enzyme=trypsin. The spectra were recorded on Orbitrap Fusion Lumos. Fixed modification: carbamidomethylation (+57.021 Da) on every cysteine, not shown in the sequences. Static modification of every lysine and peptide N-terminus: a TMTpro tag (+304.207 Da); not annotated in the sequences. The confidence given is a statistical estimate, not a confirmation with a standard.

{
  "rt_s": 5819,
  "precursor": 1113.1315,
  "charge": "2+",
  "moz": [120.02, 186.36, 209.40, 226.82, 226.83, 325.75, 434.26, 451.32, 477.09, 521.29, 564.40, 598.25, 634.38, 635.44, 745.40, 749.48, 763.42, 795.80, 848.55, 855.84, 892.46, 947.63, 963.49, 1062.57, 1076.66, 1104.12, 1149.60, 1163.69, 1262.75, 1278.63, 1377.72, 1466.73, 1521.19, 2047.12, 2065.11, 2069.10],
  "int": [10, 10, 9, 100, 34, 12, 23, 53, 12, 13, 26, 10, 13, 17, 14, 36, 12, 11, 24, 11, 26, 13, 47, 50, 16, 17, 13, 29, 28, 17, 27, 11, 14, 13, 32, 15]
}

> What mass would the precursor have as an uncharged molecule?
The value is 2224.248 Da, the product of (m/z − 1.00728) and 2.

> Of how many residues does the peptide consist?
The peptide is 15 residues long.

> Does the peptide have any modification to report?
No modifications to list.

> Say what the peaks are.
[(451.32, "y(1) +K"), (564.40, "y(2) +L"), (635.44, "y(3) +A"), (749.48, "y(4) +N"), (848.55, "y(5) +V"), (947.63, "y(6) +V"), (1076.66, "y(7) +E"), (1163.69, "y(8) +S"), (1262.75, "y(9) +V"), (434.26, "b(1) +E"), (521.29, "b(2) +S"), (634.38, "b(3) +I"), (763.42, "b(4) +E"), (892.46, "b(5) +E"), (963.49, "b(6) +A"), (1062.57, "b(7) +V"), (1149.60, "b(8) +S"), (1278.63, "b(9) +E"), (1377.72, "b(10) +V"), (745.40, "b(4)-H2O"), (1104.12, "p-H2O++")]

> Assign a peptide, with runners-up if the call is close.
* ESIEEAVSEVVNALK (0.99)

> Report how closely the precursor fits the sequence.
Error in ppm: +1.7 (calculated m/z 1113.1297).

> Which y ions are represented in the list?
y1, y2, y3, y4, y5, y6, y7, y8 and y9.